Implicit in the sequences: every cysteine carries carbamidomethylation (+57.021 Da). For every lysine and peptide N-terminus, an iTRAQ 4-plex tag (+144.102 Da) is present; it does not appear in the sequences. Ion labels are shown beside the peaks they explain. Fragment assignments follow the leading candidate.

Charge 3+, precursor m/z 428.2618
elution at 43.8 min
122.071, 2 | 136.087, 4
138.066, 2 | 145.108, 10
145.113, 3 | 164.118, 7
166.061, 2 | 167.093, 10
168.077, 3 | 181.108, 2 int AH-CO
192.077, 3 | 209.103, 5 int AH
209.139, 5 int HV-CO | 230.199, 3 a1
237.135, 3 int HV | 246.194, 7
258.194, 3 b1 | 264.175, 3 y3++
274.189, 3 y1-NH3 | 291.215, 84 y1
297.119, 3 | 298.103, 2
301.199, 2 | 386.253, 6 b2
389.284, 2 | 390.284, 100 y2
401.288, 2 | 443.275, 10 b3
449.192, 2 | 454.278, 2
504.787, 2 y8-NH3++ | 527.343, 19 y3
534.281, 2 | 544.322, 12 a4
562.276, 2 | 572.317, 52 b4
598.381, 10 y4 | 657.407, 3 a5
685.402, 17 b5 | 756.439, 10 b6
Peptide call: LQGEIAHVK
Chance of being right: 0.99
Formula: C52[13C]6H99N15[15N]2O15
Calculated monoisotopic mass: 1281.7649 Da
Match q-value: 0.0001
From protein: Keratin, type II cytoskeletal 2 epidermal (KRT2, P35908)
Organism: Homo sapiens
Precursor neutral mass: 1281.764 Da

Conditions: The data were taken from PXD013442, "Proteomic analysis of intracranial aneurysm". Sample source (organism): Homo sapiens. The study examines the proteomic basis of intracranial aneurysm formation, rupture and subsequent cerebral vasospasm. Pooled brain vessel tissue and serum from three patient subgroups with intracranial aneurysm and a control group without cerebrovascular disorder were compared by iTRAQ labelling, with each run holding all four groups. Sample details: material: brain vessel tissue; groups in itraq mix: control and three intracranial aneurysm subgroups (pooled). The proteins had been digested by trypsin. MS instrument: LTQ Orbitrap | fragmentation: HCD.